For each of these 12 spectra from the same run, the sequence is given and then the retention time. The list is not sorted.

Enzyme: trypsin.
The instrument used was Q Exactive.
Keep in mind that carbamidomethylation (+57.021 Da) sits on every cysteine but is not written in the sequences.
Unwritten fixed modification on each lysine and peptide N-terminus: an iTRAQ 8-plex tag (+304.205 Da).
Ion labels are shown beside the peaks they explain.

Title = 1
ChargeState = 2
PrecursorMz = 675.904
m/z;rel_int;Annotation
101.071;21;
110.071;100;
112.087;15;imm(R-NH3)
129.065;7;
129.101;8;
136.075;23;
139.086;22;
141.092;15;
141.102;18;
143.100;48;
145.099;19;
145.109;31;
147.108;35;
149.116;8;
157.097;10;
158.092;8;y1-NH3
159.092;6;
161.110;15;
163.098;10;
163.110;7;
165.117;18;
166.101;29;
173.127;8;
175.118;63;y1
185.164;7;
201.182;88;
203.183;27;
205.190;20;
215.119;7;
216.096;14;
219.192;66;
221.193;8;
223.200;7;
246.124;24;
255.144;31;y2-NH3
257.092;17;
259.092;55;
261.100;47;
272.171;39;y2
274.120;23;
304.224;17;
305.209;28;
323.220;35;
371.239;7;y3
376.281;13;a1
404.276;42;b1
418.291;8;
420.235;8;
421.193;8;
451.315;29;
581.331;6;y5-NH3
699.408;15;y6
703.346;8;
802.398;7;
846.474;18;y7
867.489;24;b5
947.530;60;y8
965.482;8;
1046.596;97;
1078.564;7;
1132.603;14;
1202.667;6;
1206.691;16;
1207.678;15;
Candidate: VTFTNIVPR 0.99
Recorded at 38.6 min

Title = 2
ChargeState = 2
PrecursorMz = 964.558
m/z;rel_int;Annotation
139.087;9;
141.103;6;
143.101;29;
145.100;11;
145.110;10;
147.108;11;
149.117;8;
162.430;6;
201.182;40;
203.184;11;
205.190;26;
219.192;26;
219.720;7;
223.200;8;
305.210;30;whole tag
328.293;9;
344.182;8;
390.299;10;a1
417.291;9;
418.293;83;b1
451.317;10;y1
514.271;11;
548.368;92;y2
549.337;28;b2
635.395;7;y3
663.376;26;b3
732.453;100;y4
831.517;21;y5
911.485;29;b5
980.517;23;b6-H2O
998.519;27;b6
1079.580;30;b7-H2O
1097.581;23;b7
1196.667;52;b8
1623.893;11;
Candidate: IMNTFSVVPSPK 0.99
Recorded at 51.0 min

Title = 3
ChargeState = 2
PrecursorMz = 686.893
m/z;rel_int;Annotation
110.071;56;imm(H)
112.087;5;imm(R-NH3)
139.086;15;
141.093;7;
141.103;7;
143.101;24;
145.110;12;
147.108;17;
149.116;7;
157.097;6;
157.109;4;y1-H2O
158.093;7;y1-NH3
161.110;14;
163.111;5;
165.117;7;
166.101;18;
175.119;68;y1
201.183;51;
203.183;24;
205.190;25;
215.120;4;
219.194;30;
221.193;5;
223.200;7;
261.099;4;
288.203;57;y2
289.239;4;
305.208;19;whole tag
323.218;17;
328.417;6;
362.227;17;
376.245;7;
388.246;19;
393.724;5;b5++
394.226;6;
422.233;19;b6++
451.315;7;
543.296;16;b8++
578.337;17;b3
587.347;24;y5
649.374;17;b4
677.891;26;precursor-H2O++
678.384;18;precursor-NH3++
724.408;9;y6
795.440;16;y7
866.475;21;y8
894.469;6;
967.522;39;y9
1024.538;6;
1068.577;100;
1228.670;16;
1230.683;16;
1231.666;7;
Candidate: TTAAHGLELR 0.99
Recorded at 13.3 min

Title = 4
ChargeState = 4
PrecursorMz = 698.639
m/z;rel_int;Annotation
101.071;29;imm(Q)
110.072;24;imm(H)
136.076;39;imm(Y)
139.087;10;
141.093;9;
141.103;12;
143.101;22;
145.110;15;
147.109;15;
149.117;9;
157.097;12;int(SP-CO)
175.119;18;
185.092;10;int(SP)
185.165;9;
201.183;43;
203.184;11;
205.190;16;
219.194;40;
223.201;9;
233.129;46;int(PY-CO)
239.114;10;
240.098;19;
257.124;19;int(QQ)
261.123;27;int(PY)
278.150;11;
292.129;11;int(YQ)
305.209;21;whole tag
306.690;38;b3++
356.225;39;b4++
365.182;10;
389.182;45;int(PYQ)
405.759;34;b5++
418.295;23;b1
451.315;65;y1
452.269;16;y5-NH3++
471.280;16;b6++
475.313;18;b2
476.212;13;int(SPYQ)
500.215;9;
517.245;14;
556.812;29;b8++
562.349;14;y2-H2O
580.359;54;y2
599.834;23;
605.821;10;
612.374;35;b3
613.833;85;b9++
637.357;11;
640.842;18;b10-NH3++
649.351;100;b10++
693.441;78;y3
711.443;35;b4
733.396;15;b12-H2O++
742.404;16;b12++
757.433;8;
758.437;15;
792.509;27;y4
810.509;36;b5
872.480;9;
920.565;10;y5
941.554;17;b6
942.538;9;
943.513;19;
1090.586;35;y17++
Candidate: LGHVVMGNNAVSPYQQVIEK 0.99
Recorded at 41.0 min

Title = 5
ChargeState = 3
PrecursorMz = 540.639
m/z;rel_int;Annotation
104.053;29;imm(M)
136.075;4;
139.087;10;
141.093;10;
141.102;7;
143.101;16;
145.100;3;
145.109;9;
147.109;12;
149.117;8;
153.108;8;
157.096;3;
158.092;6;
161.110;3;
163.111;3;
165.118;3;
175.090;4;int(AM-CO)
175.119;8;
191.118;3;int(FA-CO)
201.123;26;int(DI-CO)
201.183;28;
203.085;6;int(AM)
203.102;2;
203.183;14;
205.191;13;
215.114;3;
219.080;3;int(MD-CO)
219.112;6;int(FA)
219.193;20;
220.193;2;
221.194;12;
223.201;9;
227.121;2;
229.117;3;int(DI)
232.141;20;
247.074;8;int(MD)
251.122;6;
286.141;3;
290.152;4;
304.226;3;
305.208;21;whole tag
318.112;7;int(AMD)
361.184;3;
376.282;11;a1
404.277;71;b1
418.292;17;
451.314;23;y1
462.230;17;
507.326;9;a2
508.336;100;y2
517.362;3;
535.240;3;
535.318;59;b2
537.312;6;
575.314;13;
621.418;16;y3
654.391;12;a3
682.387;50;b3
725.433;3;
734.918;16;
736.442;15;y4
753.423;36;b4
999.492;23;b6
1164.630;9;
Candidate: VMFAMDIGK 0.99
Recorded at 52.1 min

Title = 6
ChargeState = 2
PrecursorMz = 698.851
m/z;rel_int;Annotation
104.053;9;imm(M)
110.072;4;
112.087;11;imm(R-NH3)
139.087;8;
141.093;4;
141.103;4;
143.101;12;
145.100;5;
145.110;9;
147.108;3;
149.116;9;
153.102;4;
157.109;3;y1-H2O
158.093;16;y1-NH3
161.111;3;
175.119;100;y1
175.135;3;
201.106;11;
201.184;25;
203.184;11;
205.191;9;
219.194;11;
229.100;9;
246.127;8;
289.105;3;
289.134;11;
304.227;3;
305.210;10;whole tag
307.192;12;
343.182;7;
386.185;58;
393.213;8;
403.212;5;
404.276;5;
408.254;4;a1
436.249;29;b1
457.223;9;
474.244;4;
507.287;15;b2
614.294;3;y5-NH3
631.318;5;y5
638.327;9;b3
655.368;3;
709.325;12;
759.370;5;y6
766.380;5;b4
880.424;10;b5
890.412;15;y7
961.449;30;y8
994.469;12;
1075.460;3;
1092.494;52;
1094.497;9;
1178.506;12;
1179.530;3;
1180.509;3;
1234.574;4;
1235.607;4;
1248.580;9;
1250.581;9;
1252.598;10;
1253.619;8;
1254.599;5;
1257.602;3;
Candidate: MAMQNLNDR 0.98
Recorded at 15.7 min

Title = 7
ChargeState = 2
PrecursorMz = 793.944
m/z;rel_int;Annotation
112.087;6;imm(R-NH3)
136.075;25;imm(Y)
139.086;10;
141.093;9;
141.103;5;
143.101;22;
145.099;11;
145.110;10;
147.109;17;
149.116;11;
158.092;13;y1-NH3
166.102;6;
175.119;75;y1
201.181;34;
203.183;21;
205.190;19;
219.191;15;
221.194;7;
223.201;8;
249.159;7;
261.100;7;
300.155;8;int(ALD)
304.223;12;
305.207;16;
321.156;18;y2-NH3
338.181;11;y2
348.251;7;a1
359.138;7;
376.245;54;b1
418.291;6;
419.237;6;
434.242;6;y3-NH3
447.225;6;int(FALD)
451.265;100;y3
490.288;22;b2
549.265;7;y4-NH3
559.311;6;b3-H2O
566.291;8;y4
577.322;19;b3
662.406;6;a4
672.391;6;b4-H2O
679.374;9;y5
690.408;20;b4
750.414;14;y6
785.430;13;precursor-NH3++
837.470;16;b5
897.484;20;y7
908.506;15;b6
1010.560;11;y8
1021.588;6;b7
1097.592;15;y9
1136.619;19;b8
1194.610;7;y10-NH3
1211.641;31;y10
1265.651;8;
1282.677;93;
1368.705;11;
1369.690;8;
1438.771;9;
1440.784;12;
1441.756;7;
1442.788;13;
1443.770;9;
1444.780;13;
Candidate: ANSLFALDLYR 0.99
Recorded at 55.4 min

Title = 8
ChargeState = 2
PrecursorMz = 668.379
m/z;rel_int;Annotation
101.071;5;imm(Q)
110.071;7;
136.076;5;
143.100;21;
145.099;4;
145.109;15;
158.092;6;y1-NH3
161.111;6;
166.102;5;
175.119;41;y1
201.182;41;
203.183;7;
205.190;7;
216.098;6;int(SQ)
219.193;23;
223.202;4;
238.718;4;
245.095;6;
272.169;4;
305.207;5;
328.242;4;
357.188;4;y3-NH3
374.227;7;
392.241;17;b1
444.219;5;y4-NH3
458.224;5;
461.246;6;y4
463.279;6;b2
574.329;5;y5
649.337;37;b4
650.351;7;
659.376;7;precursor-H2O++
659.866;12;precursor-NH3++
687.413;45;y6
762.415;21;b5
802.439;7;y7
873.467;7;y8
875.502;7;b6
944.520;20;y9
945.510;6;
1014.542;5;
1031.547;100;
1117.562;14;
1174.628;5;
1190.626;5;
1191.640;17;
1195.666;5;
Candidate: SAADLISQAR 0.99
Recorded at 19.7 min

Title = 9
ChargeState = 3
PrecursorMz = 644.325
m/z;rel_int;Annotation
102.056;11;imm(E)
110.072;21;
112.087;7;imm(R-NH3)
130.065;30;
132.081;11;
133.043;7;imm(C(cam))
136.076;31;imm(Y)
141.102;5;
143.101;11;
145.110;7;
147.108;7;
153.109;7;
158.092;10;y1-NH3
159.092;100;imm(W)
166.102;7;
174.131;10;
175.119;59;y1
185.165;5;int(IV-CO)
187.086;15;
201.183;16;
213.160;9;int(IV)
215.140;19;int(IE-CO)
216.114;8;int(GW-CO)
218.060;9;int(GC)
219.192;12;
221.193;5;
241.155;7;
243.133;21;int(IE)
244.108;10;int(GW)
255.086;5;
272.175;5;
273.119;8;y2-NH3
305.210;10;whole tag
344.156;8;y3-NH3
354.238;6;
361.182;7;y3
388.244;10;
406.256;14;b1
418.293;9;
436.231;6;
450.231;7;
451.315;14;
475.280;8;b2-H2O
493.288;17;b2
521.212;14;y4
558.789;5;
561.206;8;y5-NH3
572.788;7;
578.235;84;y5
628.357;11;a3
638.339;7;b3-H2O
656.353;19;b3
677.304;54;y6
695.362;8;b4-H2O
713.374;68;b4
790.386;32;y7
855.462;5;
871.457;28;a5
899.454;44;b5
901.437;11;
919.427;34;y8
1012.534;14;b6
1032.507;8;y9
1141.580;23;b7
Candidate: TSYGWIEIVGCADR 0.99
Recorded at 54.3 min

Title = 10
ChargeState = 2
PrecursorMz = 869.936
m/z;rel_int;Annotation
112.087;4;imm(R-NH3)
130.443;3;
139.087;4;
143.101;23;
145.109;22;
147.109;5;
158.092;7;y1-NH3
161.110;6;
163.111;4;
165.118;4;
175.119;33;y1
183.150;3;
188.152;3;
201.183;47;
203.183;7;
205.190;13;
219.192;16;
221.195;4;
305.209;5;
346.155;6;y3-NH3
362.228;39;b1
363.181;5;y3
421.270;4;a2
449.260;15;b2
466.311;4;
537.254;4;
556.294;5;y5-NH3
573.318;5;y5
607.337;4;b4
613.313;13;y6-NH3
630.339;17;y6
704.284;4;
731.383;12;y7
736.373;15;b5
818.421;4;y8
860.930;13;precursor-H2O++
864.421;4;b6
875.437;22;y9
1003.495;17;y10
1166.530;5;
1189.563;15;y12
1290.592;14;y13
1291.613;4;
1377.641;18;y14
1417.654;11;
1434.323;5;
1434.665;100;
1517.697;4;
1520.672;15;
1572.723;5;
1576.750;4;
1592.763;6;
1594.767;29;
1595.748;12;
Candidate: GSTGEQGSTGPLGMR 0.99
Recorded at 13.7 min

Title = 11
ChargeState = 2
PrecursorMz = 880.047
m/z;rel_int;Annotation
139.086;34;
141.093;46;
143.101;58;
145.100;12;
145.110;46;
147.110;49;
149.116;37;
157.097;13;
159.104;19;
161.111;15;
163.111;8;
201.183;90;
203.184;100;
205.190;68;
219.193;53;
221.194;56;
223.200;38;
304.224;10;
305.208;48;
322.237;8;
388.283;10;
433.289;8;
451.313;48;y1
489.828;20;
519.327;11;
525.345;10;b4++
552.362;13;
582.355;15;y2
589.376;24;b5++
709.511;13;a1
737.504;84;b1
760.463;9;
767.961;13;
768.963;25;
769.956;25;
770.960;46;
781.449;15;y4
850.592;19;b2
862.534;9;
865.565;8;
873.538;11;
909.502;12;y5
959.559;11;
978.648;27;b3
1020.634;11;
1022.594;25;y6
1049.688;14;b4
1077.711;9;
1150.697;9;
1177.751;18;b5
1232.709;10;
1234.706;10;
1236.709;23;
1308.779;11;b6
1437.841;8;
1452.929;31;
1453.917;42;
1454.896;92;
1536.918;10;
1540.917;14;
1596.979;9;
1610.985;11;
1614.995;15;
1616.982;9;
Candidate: KLQAQMK 0.90
Recorded at 11.2 min

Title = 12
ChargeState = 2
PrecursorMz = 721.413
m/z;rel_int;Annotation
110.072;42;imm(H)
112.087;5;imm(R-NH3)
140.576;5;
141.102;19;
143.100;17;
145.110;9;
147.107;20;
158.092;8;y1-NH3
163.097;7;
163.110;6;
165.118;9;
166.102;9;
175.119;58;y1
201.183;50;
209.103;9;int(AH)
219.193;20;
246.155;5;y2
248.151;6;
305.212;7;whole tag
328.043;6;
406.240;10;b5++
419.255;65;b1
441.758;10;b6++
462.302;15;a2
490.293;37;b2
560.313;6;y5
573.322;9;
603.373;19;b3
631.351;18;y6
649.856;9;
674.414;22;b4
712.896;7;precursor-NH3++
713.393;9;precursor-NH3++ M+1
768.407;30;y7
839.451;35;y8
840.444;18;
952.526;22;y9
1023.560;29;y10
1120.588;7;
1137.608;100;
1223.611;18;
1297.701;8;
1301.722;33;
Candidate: NALAHAVQSAR 0.99
Recorded at 14.2 min